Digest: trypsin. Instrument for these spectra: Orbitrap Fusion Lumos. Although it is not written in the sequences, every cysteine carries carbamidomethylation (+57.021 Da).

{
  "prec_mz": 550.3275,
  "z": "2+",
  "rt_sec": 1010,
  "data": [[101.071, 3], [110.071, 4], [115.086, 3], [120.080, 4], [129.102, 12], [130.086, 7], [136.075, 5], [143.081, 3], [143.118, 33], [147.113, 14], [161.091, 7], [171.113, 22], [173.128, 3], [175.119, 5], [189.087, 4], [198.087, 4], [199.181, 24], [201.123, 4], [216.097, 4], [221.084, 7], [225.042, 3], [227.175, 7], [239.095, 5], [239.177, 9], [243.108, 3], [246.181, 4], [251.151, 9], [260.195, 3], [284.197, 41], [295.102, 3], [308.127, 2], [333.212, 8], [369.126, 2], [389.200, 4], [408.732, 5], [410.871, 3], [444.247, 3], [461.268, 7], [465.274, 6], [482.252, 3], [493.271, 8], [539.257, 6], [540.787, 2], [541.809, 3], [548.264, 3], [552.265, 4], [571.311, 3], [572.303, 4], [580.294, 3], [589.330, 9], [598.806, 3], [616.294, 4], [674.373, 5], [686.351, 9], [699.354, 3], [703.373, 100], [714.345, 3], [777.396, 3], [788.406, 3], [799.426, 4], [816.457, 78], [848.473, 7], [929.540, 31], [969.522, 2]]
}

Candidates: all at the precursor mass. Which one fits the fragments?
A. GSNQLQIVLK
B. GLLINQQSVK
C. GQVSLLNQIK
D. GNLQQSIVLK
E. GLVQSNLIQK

Option B. The counts of b and y ions that match are 2 for A, 12 for B, 2 for C, 2 for D and 4 for E.

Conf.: 99%
Assignments: 101.07 = imm(Q); 129.10 = y1-H2O; 130.09 = y1-NH3; 143.12 = a2; 147.11 = y1; 171.11 = b2; 198.09 = int. QS-H2O; 199.18 = int. LL-CO; 216.10 = int. QS; 227.18 = int. LL; 243.11 = int. NQ; 246.18 = y2; 284.20 = b3; 333.21 = y3; 408.73 = y7^2; 444.25 = y4-NH3; 461.27 = y4; 465.27 = y8^2; 541.81 = prec-NH3^2; 572.30 = y5-NH3; 589.33 = y5; 686.35 = y6-NH3; 703.37 = y6; 799.43 = y7-NH3; 816.46 = y7; 929.54 = y8